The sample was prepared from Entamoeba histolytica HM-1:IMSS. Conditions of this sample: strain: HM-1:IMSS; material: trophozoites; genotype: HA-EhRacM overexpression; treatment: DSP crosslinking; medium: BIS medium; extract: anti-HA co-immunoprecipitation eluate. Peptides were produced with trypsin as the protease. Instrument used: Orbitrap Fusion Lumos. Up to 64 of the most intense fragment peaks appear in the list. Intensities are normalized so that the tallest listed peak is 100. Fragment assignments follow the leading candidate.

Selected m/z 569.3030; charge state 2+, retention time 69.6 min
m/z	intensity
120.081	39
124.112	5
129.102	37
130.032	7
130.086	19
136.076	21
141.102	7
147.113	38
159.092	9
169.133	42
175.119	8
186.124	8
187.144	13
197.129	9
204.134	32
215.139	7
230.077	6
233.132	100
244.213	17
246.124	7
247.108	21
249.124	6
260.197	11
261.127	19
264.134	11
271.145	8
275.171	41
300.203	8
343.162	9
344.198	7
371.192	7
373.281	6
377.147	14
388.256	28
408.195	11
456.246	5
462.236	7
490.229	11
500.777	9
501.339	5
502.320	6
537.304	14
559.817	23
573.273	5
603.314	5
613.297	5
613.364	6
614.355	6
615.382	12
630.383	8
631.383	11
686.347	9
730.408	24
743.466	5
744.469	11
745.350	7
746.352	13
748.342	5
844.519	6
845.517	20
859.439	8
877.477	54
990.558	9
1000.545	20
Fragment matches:
147.113 y1
204.134 y2
275.171 y3
388.256 y4
501.339 y5
615.382 y6
730.408 y7
877.477 y8
990.558 y9
261.127 b2
408.195 b3
129.102 y1-H2O
130.086 y1-NH3
186.124 y2-H2O
197.129 b2-CH4SO
344.198 b3-CH4SO
686.347 b6-CH4SO
233.132 a2
537.304 prec-CH4SO^2
230.077 int DN
343.162 int DNI
377.147 int FDN
456.246 int DNIL
490.229 int LFDN
120.081 F immonium
Putative peptide: M[+15.9949]LFDNILAGK
Match probability: 99%
Chemical formula: C51H84N12O15S
Mass error: +1.3 ppm
Bond coverage: 9 of 9
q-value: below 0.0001
Protein's organism: Entamoeba histolytica
Order taken from the database: none
Likely also present: QYTLQELLK (2+), giving y2 260.197, y3 373.281, y4 502.320, y5 630.383, y6 743.466, y7 844.519